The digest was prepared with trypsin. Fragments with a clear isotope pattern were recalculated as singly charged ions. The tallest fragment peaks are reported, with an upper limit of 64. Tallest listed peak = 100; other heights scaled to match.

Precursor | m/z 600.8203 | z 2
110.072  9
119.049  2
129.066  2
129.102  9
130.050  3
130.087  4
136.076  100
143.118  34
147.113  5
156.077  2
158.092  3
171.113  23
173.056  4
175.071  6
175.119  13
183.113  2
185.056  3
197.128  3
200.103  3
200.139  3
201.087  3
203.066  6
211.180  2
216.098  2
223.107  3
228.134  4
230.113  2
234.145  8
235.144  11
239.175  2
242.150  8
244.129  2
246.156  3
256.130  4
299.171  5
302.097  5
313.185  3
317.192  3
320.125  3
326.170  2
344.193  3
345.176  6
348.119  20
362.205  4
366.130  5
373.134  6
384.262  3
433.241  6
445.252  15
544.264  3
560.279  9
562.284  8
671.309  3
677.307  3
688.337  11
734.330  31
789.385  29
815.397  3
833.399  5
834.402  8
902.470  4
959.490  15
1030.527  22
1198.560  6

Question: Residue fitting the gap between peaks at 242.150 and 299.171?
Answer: The spacing of 57.021 matches glycine (G), whose residue mass is 57.021.

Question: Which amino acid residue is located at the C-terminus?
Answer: Arginine (R)

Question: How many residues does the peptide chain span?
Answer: 12 amino acid residues.

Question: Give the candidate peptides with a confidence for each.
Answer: AVAGLTQDQAAR
Confidence in the match: 0.99
Competing matches: none found

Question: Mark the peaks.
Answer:
143.118  a2
789.385  y7
171.113  b2
1030.527  y10
959.490  y9
445.252  y4
175.119  y1
688.337  y6
560.279  y5
242.150  b3
299.171  b4
902.470  y8
228.134  internal VAG
317.192  y3
158.092  y1-NH3
671.309  y6-NH3
246.156  y2